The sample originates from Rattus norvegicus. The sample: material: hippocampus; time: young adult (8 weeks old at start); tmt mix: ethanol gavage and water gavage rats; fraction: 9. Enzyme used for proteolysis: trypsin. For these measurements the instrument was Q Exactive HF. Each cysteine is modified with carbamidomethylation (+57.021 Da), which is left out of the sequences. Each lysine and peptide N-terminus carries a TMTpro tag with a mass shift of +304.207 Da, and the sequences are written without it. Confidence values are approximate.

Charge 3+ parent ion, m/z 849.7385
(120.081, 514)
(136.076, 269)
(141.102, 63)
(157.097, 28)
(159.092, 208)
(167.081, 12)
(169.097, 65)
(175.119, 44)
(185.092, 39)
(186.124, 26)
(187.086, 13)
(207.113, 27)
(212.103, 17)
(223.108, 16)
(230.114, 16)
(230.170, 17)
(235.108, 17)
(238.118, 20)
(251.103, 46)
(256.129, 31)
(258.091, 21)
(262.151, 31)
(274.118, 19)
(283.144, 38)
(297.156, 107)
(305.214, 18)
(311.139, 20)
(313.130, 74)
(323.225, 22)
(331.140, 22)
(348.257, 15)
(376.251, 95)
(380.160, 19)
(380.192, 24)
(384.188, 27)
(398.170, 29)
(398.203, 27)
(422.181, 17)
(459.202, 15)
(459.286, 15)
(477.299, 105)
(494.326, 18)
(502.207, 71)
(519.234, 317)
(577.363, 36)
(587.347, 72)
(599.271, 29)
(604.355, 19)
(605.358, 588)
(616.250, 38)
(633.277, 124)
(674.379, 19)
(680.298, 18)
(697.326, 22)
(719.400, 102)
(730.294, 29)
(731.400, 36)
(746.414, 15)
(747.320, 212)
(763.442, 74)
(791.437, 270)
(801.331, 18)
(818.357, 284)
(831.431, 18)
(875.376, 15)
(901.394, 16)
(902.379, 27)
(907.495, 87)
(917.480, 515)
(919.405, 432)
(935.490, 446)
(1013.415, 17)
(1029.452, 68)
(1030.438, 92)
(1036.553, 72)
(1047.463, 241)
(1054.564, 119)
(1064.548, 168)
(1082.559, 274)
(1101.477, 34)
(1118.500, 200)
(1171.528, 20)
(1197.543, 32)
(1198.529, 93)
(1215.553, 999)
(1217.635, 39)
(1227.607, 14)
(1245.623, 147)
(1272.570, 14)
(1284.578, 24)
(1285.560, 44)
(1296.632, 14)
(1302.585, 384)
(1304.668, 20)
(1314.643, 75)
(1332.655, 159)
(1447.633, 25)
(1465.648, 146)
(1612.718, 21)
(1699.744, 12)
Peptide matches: {"ATQWGSFYSPAQTANNPCSR": "99%"}
Chemical formula: C104[13C]7H164N30[15N]2O35S
Precursor mass error: +0.1 ppm
Share of listed intensity explained: 95%
Residues the ladder does not order: none
Assigned peaks:
imm(F) 120.081
imm(Y) 136.076
PA-CO internal 141.102
SP-CO internal 157.097
imm(W) 159.092
SP-H2O internal 167.081
PA internal 169.097
y1 175.119
SP internal 185.092
SF-CO internal 207.113
NP internal 212.103
YS-CO internal 223.108
TQ internal 230.114
SF internal 235.108
SPA-H2O internal 238.118
YS internal 251.103
SPA internal 256.129
PC internal 258.091
y2 262.151
FY-CO internal 283.144
PAQ internal 297.156
intact tag 305.214
FY internal 311.139
WGS-H2O internal 313.130
WGS internal 331.140
a1 348.257
b1 376.251
SFY-H2O internal 380.160
SPAQ internal 384.188
SFY internal 398.170
PAQT internal 398.203
y3 422.181
QWGS internal 459.202
b2-H2O 459.286
b2 477.299
y4-NH3 502.207
y4 519.234
a3 577.363
b3-H2O 587.347
y11-H2O²⁺ 599.271
b3 605.358
y5-NH3 616.250
y5 633.277
y6-NH3 730.294
y6 747.320
a4 763.442
b4 791.437
y7-NH3 801.331
y7 818.357
b5-NH3 831.431
y8-H2O 901.394
y8-NH3 902.379
a6 907.495
b6-H2O 917.480
y8 919.405
b6 935.490
y9-H2O 1029.452
y9-NH3 1030.438
y9 1047.463
a7 1054.564
b7-H2O 1064.548
b7 1082.559
y10-NH3 1101.477
y10 1118.500
y11-H2O 1197.543
y11-NH3 1198.529
y11 1215.553
a8 1217.635
b8-H2O 1227.607
b8 1245.623
y12-H2O 1284.578
y12-NH3 1285.560
y12 1302.585
a9 1304.668
b9-H2O 1314.643
b9 1332.655
y13-H2O 1447.633
y13 1465.648
y14 1612.718
y15 1699.744